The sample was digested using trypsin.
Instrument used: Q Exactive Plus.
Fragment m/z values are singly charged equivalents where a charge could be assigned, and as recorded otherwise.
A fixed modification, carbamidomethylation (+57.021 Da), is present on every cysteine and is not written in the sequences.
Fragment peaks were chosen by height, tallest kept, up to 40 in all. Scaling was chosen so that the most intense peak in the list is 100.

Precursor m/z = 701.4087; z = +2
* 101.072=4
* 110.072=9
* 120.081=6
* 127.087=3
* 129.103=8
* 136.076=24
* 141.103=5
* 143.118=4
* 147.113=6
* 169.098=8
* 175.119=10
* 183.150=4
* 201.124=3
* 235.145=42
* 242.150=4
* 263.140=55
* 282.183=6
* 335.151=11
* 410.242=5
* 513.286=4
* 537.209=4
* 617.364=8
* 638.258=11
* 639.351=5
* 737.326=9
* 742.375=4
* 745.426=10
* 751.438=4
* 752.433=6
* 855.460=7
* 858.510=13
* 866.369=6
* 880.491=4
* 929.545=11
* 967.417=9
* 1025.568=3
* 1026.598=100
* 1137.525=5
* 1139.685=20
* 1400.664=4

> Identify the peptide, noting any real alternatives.
YVLPALQTQLQK
Confidence in the match: 0.99

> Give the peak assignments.
y9 1026.60
b2 263.14
a2 235.15
immonium Y 136.08
y10 1139.69
y7 858.51
y8 929.55
y6 745.43
int. PA 169.10
y5 617.36
y1-H2O 129.10
int. LPA 282.18
y1 147.11
int. PALQTQ 639.35
int. PALQ 410.24
int. PA-CO 141.10
immonium Q 101.07
int. LQ 242.15

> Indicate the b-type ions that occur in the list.
b2.

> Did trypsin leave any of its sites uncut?
Zero missed sites.